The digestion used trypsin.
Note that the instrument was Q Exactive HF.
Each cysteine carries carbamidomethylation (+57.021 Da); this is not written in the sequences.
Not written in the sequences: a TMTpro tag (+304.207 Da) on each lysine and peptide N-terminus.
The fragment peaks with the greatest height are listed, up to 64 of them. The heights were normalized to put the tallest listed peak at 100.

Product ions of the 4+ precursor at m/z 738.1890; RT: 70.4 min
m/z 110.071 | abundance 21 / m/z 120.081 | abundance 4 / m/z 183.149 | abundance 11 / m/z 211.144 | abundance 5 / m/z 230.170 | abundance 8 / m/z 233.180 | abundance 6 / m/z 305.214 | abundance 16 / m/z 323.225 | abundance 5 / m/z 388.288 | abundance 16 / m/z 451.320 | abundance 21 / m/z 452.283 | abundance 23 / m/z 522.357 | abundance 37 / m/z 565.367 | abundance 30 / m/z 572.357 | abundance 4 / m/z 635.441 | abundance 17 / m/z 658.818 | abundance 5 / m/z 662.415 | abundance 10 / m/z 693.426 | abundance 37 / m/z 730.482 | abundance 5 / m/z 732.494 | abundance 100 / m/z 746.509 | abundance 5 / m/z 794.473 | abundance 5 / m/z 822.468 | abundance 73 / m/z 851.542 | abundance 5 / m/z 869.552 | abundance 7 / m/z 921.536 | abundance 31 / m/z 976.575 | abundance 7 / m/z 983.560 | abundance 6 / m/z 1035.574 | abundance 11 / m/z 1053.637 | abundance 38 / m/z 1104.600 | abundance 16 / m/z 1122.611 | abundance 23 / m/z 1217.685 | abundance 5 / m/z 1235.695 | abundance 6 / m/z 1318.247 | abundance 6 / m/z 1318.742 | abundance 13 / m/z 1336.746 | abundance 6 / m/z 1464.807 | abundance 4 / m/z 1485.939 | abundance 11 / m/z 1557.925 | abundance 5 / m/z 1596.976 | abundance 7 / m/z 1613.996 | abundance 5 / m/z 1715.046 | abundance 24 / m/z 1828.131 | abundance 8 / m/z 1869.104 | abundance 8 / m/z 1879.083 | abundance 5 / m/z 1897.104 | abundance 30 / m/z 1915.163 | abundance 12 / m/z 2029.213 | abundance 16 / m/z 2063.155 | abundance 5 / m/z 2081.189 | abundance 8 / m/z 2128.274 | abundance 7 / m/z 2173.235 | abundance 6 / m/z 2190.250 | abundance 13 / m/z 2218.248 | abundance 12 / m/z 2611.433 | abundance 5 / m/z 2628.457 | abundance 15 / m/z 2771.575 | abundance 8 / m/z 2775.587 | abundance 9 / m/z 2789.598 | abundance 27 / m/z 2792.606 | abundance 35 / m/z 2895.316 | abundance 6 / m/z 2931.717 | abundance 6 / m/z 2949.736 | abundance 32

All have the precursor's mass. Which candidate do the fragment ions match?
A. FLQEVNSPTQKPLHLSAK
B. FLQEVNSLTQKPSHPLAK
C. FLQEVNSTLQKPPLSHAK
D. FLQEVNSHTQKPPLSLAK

B. Count of matched b and y ions: 13 for A, 27 for B, 19 for C and 14 for D.

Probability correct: 0.99
Peak assignments: 451.320 [y1]; 522.357 [y2]; 635.441 [y3]; 732.494 [y4]; 869.552 [y5]; 1053.637 [y7]; 1485.939 [y8]; 1613.996 [y9]; 1715.046 [y10]; 572.357 [y10(3+)]; 1828.131 [y11]; 1915.163 [y12]; 2029.213 [y13]; 2128.274 [y14]; 452.283 [b1]; 565.367 [b2]; 693.426 [b3]; 822.468 [b4]; 921.536 [b5]; 1035.574 [b6]; 1122.611 [b7]; 1235.695 [b8]; 1336.746 [b9]; 1464.807 [b10]; 1897.104 [b11]; 2081.189 [b13]; 2218.248 [b14]; 1596.976 [y9-NH3]; 1104.600 [b7-H2O]; 1217.685 [b8-H2O]; 1318.742 [b9-H2O]; 1879.083 [b11-H2O]; 794.473 [a4]; 1869.104 [a11]; 2190.250 [a14]; 2949.736 [precursor]; 183.149 [int PL-CO]; 211.144 [int PL]; 662.415 [int TQK]; 110.071 [Imm-H]; 120.081 [Imm-F]; 305.214 [cleaved tag]